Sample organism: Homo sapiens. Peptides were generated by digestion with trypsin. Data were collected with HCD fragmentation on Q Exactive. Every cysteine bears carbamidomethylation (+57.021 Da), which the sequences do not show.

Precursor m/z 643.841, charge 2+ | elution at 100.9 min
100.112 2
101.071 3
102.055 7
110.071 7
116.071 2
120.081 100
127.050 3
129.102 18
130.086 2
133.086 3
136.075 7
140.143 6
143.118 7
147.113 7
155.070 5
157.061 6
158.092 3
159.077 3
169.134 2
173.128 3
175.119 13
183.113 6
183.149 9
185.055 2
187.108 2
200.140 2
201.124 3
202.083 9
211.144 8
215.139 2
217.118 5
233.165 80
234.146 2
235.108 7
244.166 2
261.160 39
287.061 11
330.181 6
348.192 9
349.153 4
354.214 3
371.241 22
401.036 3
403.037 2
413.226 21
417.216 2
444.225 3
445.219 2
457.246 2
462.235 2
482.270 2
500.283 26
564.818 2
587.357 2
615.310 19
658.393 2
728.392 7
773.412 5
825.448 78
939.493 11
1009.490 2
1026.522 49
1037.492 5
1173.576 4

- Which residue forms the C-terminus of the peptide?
  Arginine, R.

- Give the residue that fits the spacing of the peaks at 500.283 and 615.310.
  Between the peaks lies a gap of 115.027, matching aspartate (D), for which the residue mass is 115.027.

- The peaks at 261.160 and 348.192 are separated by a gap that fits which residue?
  Difference 87.032, in line with serine (S) (residue mass 87.032).

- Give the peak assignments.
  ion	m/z
y(1)	175.119
y(3)	371.241
y(4)	500.283
y(5)	615.310
y(6)	728.392
y(7)	825.448
y(7)++	413.226
y(8)	939.493
y(9)	1026.522
b(2)	261.160
b(3)	348.192
b(4)	462.235
y(1)-NH3	158.092
y(3)-NH3	354.214
y(4)-H2O	482.270
y(9)-NH3	1009.490
b(3)-H2O	330.181
b(4)-H2O	444.225
a(2)	233.165
internal-PL-CO	183.149
internal-SN	202.083
internal-PL	211.144
internal-FS	235.108
internal-FSN	349.153
immonium E	102.055
immonium F	120.081

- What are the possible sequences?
  #1 LFSNPLDEPVR (high)

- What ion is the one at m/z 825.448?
  The m/z 825.448 peak is y(7), meaning the last 7 residues (PLDEPVR), charge 1+.

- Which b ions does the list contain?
  b2, b3 and b4.

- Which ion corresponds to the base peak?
  That's immonium F at m/z 120.081, in other words the immonium ion of phenylalanine.

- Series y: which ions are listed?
  y1, y3, y4, y5, y6, y7, y8 and y9.